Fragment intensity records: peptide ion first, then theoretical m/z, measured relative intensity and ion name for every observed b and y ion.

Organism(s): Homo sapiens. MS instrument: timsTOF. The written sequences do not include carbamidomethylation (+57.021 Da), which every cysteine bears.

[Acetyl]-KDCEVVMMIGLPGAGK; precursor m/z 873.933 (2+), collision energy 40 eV
- 1318.6204:17 b11
- 1301.6956:27 y13
- 1205.5363:21 b10
- 1172.6530:23 y12
- 1148.5149:40 b9
- 1073.5846:31 y11
- 1035.4308:35 b8
- 974.5162:25 y10
- 904.3903:17 b7
- 843.4757:27 y9
- 773.3498:61 b6
- 712.4352:35 y8
- 674.2814:27 b5
- 599.3511:61 y7
- 575.2130:52 b4
- 542.3297:26 y6
- 446.1704:41 b3
- 429.2456:100 y5
- 332.1928:45 y4
- 286.1397:40 b2
- 275.1714:43 y3

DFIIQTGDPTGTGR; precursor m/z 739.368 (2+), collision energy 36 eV
- 1215.6328:21 y12
- 1102.5487:16 y11
- 1088.5259:21 b10
- 989.4647:66 y10
- 987.4782:12 b9
- 890.4254:13 b8
- 861.4061:100 y9
- 775.3985:29 b7
- 760.3584:43 y8
- 718.3770:18 b6
- 703.3370:44 y7
- 617.3293:22 b5
- 588.3100:49 y6
- 491.2572:15 y5
- 489.2708:20 b4
- 390.2096:36 y4
- 376.1867:43 b3
- 263.1026:75 b2
- 232.1404:19 y2

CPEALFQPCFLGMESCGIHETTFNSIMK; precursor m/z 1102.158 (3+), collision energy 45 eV
- 1537.7137:54 y13
- 1103.4648:59 b9
- 1101.5050:85 y19 2+
- 846.3815:69 b7
- 718.3229:96 b6
- 571.2545:100 b5
- 458.1704:97 b4
- 387.1333:50 b3

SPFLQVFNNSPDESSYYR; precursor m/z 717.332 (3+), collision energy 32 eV
- 1134.5579:30 b10
- 1103.4640:33 y9
- 1047.5258:45 b9
- 1016.4319:100 y8
- 933.4828:18 b8
- 919.3792:45 y7
- 819.4399:11 b7
- 804.3522:43 y6
- 675.3097:26 y5
- 672.3715:46 b6
- 588.2776:16 y4
- 573.3031:35 b5
- 552.2357:61 y9 2+
- 508.7196:42 y8 2+
- 445.2445:31 b4

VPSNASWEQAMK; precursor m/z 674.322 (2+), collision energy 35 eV
- 1248.5677:36 y11
- 1151.5150:44 y10
- 1070.4901:20 b10
- 1064.4829:19 y9
- 999.4531:24 b9
- 950.4400:30 y8
- 879.4029:25 y7
- 871.3945:22 b8
- 792.3709:14 y6
- 606.2916:41 y5
- 556.2725:11 b6
- 477.2490:28 y4
- 469.2405:40 b5
- 398.2034:44 b4
- 349.1904:100 y3
- 284.1605:29 b3
- 278.1533:43 y2

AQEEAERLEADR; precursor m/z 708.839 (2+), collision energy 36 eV
- 1242.5597:85 b11
- 1217.5757:32 y10
- 1127.5327:60 b10
- 1088.5331:57 y9
- 1056.4956:56 b9
- 927.4531:58 b8
- 888.4534:32 y7
- 814.3690:37 b7
- 759.4108:57 y6
- 658.2679:59 b6
- 603.3097:81 y5
- 529.2253:72 b5
- 490.2256:68 y4
- 361.1830:100 y3
- 329.1456:72 b3

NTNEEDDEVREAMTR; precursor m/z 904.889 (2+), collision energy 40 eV
- 1634.6599:37 b14
- 991.4990:33 y8
- 862.4564:99 y7
- 703.2529:40 b6
- 607.2868:88 y5
- 588.2260:100 b5

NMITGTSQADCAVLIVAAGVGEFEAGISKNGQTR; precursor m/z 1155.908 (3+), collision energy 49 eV
- 904.4193:17 b9
- 833.3822:47 b8
- 705.3236:67 b7
- 618.2916:69 b6
- 461.2467:54 y4
- 460.2224:47 b4
- 359.1747:100 b3
- 246.0907:45 b2

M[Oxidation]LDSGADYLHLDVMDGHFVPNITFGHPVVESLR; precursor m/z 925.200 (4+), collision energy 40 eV
- 1577.6974:39 b14
- 1468.7906:50 y13
- 1229.0643:68 b22 2+
- 1140.6160:69 y10
- 1115.5009:100 b20 2+
- 1061.0475:73 y19 2+
- 1017.4402:67 b18 2+
- 993.5476:89 y9
- 982.4186:36 b9
- 975.0233:38 y17 2+
- 943.9060:95 b17 2+
- 936.5261:62 y8
- 799.4672:57 y7
- 783.4254:82 y14 2+
- 706.2712:94 b7
- 702.4145:39 y6
- 603.3461:51 y5
- 520.2072:57 b5
- 463.1857:81 b4
- 376.1537:46 b3

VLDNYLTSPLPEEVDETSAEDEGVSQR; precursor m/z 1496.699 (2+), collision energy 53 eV
- 1422.5979:35 y13
- 1307.5709:66 y12
- 1116.5935:28 b10
- 1077.4807:29 y10
- 819.4247:100 b7
- 605.2930:43 b5
- 546.2994:73 y5